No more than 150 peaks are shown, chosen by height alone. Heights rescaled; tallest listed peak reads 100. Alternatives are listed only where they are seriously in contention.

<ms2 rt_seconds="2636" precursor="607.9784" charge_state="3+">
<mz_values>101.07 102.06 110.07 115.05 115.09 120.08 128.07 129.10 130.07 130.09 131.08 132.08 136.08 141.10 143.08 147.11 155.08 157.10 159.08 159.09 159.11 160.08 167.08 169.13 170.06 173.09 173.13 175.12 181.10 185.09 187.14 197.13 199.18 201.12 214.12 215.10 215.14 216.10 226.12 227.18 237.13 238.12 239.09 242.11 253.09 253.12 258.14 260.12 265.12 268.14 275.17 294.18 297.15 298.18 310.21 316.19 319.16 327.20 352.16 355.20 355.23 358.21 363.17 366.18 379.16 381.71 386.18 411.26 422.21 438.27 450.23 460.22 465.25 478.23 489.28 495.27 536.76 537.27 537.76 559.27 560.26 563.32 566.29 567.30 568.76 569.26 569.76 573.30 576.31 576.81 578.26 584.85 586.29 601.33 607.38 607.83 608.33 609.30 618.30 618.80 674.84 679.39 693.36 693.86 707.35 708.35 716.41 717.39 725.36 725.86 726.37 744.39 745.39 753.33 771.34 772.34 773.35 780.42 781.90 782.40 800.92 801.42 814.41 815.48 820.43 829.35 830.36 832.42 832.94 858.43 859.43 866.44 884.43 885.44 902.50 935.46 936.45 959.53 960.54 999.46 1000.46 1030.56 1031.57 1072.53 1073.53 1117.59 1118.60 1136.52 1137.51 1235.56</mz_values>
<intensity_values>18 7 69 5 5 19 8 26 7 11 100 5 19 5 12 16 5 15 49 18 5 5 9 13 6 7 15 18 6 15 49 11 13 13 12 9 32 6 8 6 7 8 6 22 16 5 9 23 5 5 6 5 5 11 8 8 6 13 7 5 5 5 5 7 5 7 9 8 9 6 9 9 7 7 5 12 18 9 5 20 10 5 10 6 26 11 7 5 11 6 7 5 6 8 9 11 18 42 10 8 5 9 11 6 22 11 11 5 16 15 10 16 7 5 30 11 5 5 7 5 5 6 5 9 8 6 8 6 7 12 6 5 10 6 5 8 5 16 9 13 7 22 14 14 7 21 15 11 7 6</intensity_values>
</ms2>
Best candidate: SATLTLVHDLPDHM[Oxidation]QK (prob. 0.98)
Elemental formula: C78H128N22O26S | Explained intensity: 45% | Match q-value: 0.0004 | Protein match: ATP-dependent RNA helicase (cg9143, Q6NQY9) | Location: 461-476 | Taxon: Drosophila melanogaster | Precursor neutral mass: 1820.913 Da | Termini: one end was not made by the enzyme | Order not fixed by the main ion series: S1-A2, P11-D12
Peaks accounted for: 147.11 y1, 275.17 y2, 422.21 y3, 559.27 y4, 771.34 y6, 386.18 y6^2, 884.43 y7, 999.46 y8, 1136.52 y9, 568.76 y9^2, 618.30 y10^2, 674.84 y11^2, 725.36 y12^2, 781.90 y13^2, 832.42 y14^2, 159.08 b2, 260.12 b3, 129.10 y1-18, 130.09 y1-17, 258.14 y2-17, 358.21 y3-64, 495.27 y4-64, 707.35 y6-64, 753.33 y6-18, 820.43 y7-64, 935.46 y8-64, 536.76 y9-64^2, 693.36 y12-64^2, 242.11 b3-18, 355.20 b4-18, 131.08 a2, 298.18 TLT-18 internal, 316.19 TLT internal, 352.16 VHD internal, 366.18 HDL internal, 465.25 LVHD internal, 101.07 immonium Q, 110.07 immonium H, 132.08 a2 isotope, 160.08 b2 isotope, 537.27 y9-64^2 isotope, 537.76 y9-64^2 2nd isotope, 569.26 y9^2 isotope, 569.76 y9^2 2nd isotope, 618.80 y10^2 isotope, 693.86 y12-64^2 isotope, 708.35 y6-64 isotope, 725.86 y12^2 isotope, 726.37 y12^2 2nd isotope, 772.34 y6 isotope, 773.35 y6 2nd isotope, 782.40 y13^2 isotope, 885.44 y7 isotope, 936.45 y8-64 isotope, 1000.46 y8 isotope

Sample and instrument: Material from Drosophila melanogaster was analysed. Proteolysis: trypsin. Fragmentation: HCD; instrument: Q Exactive.